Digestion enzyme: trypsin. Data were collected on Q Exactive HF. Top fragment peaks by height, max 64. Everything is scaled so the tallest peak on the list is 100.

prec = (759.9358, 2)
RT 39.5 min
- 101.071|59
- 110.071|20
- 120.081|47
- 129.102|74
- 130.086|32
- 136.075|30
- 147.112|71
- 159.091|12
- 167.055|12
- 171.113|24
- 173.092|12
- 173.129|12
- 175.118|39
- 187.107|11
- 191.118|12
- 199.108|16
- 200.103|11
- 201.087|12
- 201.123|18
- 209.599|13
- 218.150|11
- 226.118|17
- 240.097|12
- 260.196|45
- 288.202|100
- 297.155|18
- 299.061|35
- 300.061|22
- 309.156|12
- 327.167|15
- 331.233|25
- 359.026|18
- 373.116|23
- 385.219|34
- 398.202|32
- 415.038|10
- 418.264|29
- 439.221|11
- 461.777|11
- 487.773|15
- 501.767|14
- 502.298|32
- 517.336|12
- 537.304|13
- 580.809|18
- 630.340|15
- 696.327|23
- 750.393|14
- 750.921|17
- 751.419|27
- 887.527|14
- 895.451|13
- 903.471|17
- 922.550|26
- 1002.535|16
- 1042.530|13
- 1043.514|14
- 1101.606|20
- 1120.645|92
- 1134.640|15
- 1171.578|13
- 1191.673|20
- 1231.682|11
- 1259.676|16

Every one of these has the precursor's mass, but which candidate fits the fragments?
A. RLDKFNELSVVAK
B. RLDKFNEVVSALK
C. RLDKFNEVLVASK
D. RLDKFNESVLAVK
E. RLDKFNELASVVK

B. Count of matched b and y ions: 5 for A, 13 for B, 7 for C, 4 for D and 4 for E.

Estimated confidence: very high, 99%
Identified fragments:
147.11,y1
260.20,y2
331.23,y3
418.26,y4
517.34,y5
1134.64,y10
385.22,b3
903.47,b7
1002.54,b8
501.77,b8^2
1101.61,b9
1259.68,b11
630.34,b11^2
129.10,y1-H2O
130.09,y1-NH3
1231.68,y11-H2O
750.92,prec-H2O^2
751.42,prec-NH3^2
120.08,imm F